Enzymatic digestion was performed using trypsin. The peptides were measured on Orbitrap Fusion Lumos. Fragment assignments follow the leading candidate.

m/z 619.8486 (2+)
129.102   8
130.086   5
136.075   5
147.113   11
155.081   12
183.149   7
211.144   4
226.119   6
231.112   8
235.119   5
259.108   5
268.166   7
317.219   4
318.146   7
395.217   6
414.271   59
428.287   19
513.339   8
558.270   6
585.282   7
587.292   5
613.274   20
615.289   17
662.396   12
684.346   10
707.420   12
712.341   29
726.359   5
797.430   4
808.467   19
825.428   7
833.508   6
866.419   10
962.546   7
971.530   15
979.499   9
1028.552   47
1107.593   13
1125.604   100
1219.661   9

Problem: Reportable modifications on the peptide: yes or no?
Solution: Nope.

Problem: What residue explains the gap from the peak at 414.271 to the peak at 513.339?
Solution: The match is valine (V): gap 99.068, residue mass 99.068.

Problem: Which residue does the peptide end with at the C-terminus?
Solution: Lysine [K].

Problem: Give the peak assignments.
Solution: 129.102 y1-H2O, 130.086 y1-NH3, 136.075 Imm-Y, 147.113 y1, 155.081 PG internal, 183.149 a2, 211.144 b2, 268.166 b3, 317.219 y3, 318.146 PGY internal, 414.271 y4, 513.339 y5, 613.274 PGYTGH internal, 707.420 y7, 726.359 b7, 797.430 a8, 808.467 y8, 825.428 b8, 971.530 y9, 979.499 b10, 1028.552 y10, 1107.593 y11-H2O, 1125.604 y11

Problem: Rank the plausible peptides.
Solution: IPGYTGHVPGLK
ID confidence: 99%

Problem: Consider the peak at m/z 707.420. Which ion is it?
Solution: The signal at m/z 707.420 corresponds to y7, namely the last 7 residues (GHVPGLK), charge 1+.

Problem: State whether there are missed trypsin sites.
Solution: Zero.

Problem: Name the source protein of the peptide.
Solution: Ciliary microtubule inner protein 2A-C-like domain-containing protein (g.27470, A0A1B6GGD5, Cuerna arida), residues 106 to 117; the same sequence is also encoded elsewhere (other genes: 1).

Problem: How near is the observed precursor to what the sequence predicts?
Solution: Using the theoretical m/z of 619.8482, one obtains an error of +0.6 ppm.